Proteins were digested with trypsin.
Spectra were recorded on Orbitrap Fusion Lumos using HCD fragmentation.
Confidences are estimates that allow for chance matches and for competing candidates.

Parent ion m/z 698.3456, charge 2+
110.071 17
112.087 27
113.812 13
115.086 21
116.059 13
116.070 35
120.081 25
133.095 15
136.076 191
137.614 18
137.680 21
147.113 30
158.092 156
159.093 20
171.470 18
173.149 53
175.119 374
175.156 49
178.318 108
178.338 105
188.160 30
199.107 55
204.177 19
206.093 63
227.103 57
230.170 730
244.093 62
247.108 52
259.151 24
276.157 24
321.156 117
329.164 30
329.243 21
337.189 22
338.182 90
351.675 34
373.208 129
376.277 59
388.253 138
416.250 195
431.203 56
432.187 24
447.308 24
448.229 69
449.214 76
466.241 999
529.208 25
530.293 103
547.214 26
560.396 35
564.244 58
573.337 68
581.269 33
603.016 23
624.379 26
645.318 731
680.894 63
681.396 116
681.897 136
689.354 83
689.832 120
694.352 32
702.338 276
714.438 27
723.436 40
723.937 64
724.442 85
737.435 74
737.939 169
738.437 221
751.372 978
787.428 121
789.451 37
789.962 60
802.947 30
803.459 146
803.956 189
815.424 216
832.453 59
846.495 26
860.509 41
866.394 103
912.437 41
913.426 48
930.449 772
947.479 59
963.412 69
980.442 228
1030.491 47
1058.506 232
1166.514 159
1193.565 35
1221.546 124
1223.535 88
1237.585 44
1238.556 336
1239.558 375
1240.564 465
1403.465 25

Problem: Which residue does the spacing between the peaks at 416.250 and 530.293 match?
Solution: A residue mass of 114.043, that of asparagine (N), matches the observed gap of 114.043.

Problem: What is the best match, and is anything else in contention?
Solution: [+229.1629]-WNDGLDQYR
ID confidence: 0.99

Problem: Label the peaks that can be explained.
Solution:
m/z 112.087: immonium R-NH3
m/z 136.076: immonium Y
m/z 158.092: y1-NH3
m/z 159.093: immonium W
m/z 175.119: y1
m/z 230.170: tag ion
m/z 244.093: internal DQ
m/z 321.156: y2-NH3
m/z 338.182: y2
m/z 388.253: a1
m/z 416.250: b1
m/z 448.229: y3-H2O
m/z 449.214: y3-NH3
m/z 466.241: y3
m/z 530.293: b2
m/z 564.244: y4-NH3
m/z 581.269: y4
m/z 645.318: b3
m/z 689.832: prec-NH3²⁺
m/z 694.352: y5
m/z 702.338: b4
m/z 751.372: y6
m/z 787.428: a5
m/z 815.424: b5
m/z 866.394: y7
m/z 912.437: b6-H2O
m/z 913.426: b6-NH3
m/z 930.449: b6
m/z 963.412: y8-NH3
m/z 980.442: y8
m/z 1058.506: b7